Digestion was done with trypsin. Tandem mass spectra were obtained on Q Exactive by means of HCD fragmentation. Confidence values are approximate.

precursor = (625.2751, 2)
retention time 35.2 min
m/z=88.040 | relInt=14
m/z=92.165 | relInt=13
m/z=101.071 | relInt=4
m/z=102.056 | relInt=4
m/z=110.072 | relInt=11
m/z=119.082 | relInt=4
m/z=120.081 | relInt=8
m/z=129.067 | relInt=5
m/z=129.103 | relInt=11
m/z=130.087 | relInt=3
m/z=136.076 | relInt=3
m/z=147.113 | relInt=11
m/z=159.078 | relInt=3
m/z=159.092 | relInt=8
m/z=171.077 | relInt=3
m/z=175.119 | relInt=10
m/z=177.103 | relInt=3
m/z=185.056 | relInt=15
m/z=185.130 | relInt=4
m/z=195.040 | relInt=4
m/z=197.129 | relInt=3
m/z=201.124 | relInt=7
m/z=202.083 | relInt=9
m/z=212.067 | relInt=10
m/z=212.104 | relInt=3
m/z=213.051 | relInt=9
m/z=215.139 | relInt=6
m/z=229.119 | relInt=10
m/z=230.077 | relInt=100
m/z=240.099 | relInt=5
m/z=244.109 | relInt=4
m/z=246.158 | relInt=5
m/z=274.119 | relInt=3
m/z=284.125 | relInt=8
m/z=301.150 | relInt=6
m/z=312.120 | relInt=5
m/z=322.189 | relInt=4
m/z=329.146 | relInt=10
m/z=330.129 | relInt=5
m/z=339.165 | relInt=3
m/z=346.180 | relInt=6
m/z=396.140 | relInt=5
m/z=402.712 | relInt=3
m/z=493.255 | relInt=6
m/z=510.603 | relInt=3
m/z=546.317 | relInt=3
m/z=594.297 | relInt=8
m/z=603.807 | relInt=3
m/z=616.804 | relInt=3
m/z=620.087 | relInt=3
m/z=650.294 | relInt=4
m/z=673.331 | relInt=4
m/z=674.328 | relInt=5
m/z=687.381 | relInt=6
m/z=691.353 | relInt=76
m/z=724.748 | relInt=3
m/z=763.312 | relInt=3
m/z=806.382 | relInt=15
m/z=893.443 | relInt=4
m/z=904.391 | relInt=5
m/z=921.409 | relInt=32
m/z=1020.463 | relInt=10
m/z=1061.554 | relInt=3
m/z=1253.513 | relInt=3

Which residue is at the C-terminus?
It is arginine (R).

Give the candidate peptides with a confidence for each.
{"DNVDDPTGNFR": "confident, 99%"}

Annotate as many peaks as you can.
88.040 → a1
120.081 → imm F
159.078 → internal TG
175.119 → y1
202.083 → a2
212.067 → b2-H2O
213.051 → b2-NH3
230.077 → b2
301.150 → a3
312.120 → b3-NH3
322.189 → y2
329.146 → b3
330.129 → internal VDD
346.180 → y6++
493.255 → y4
594.297 → y5
674.328 → y6-NH3
691.353 → y6
806.382 → y7
921.409 → y8

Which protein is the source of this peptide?
Vesicular integral-membrane protein VIP36 (Lman2, Q9DBH5), residues 306 to 316.

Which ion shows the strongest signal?
Ion b2 is the peak at m/z 230.077: the first 2 residues (DN), charge 1+.